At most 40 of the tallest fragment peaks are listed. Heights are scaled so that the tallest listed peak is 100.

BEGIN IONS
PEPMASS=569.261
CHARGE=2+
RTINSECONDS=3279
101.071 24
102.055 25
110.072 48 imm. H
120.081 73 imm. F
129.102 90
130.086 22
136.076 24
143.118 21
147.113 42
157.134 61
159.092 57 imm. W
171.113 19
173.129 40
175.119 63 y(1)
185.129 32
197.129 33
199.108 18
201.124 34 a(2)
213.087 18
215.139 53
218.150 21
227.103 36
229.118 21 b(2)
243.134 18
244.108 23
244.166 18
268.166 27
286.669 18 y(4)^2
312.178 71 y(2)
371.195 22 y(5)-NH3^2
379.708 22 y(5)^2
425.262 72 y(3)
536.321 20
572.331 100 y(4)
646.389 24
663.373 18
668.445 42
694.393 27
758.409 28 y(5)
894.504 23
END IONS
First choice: IDC(+47.98)WFLHR (confidence 0.90)
Modifications: trioxidation on C3; Monoisotopic mass: 1136.5073 Da; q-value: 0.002; Species: Mus musculus; Precursor neutral mass: 1136.507 Da; Order not shown by the fragments: I1-D2

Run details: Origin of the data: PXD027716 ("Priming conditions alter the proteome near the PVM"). The sample was obtained from Mus musculus. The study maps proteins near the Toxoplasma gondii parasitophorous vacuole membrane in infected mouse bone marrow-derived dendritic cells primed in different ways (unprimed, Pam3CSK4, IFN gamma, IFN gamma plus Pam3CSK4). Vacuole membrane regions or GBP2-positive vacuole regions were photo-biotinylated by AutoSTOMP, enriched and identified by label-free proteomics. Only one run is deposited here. Recorded for this sample: strain: T. gondii ME49 expressing GFP and luciferase; material: bone marrow-derived dendritic cells; treatment: Toxoplasma gondii infection; time: 2 h post-infection. Peptides were generated by digestion with trypsin. The peptide ions were fragmented by HCD; the mass spectrometer was Q Exactive HF.